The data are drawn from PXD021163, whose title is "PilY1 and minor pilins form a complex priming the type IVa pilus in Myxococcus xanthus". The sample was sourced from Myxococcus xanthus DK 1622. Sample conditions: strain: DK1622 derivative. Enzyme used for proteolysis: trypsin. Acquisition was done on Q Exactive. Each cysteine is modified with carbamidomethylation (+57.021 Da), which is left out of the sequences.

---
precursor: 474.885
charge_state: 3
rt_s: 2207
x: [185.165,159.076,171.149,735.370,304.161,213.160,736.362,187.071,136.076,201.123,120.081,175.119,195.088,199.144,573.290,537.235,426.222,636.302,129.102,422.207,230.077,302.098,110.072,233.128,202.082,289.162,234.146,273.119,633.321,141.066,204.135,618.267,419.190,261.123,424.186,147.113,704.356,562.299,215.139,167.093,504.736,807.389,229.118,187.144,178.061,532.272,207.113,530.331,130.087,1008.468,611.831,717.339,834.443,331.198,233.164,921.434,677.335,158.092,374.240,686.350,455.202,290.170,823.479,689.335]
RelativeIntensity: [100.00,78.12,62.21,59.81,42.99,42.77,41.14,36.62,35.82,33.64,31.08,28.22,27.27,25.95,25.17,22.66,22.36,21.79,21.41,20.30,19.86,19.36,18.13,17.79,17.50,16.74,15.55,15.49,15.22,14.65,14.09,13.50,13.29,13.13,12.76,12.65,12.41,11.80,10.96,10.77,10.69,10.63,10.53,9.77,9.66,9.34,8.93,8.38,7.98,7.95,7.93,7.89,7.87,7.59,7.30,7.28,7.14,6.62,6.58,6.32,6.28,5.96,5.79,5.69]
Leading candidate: DADLSNAYFHGGR
P(correct): 0.99
Mods: none | Share of listed intensity explained: 29% | Backbone bonds with an ion: 9 of 12 | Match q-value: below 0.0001 | Protein: Pentapeptide repeat protein (MXAN_5913, Q1CZX3) | Species: Myxococcus xanthus | Stretches of unproven order: D1-A2, A7-Y8
Peak assignments: 110.072: imm. H, 120.081: imm. F, 136.076: imm. Y, 158.092: y1-NH3, 159.076: a2, 175.119: y1, 187.071: b2, 273.119: internal SNA, 289.162: y3, 302.098: b3, 426.222: y4, 504.736: y9²⁺, 573.290: y5, 807.389: y7, 921.434: y8, 1008.468: y9